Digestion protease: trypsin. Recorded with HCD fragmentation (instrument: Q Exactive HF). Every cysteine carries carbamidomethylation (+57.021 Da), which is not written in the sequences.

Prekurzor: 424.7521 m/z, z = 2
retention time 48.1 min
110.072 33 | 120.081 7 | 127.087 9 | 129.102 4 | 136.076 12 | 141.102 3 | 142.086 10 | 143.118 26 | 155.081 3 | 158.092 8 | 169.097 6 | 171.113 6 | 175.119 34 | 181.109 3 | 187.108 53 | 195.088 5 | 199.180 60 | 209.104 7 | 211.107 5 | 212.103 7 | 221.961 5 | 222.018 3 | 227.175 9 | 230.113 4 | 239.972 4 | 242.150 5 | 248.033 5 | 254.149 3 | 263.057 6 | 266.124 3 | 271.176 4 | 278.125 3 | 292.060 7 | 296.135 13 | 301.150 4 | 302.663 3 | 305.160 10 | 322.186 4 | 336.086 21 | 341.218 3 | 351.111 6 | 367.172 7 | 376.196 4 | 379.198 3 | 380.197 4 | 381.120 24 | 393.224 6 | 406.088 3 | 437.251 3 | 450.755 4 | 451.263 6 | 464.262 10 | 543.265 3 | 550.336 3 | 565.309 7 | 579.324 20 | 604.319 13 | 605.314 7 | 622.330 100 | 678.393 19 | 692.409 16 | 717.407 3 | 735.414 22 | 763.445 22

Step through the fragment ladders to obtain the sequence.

For precursor m/z 424.7521 and charge 2+: neutral mass 847.490 Da.

Reading from the C-terminal end, the y series starts at water plus a proton (19.018):
y1 175.119: +156.101 = R
y2 322.186: +147.067 = F
y3 393.224: +71.038 = A
y4 464.262: +71.038 = A
y5 565.309: +101.047 = T
y6 622.330: +57.021 = G
y7 735.414: +113.084 = L/I
Delta mass, final y ion to intact peptide (MH+): 113.08 = L/I

The peptide comes out as LLGTAAFR, calculated mass 847.492 Da. Caveat: nothing in these steps tells L from I.

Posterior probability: 0.99
Interpreted peaks: imm(F) 120.081, internal-LG-CO 143.118, y1-NH3 158.092, internal-LG 171.113, y1 175.119, a2 199.180, internal-GTA-H2O 212.103, b2 227.175, internal-GTA 230.113, internal-GTAA 301.150, y6-H2O²⁺ 302.663, y2-NH3 305.160, y2 322.186, y3-NH3 376.196, y3 393.224, y4 464.262, y5 565.309, y6-H2O 604.319, y6 622.330, y7-H2O 717.407, y7 735.414